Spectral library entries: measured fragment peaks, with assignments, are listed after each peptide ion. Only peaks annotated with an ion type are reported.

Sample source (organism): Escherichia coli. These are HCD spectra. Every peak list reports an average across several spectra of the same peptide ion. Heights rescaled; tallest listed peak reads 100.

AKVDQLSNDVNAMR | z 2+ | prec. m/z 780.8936
175.119 20 y1+
183.113 5 b2-NH3+
200.139 65 b2+
244.092 7 DQ internal
281.197 18 b3-H2O+
299.207 32 b3+
306.159 7 y2+
343.161 13 VDQ internal
357.176 6 DQL internal
377.196 8 y3+
414.235 24 b4+
456.245 5 VDQL internal
491.239 15 y4+
525.267 7 b5-NH3+
542.294 7 b5+
590.307 32 y5+
627.383 6 a6+
655.377 13 b6+
705.334 13 y6+
745.374 16 y13++
771.886 13 prec-H2O++
819.376 22 y7+
906.409 100 y8+
971.478 7 b9+
1001.491 5 y9-H2O+
1019.493 56 y9+
1130.526 14 y10-NH3+
1147.551 38 y10+
1245.554 6 y11-NH3+
1262.579 80 y11+
1361.648 58 y12+
Estimated probability: 0.99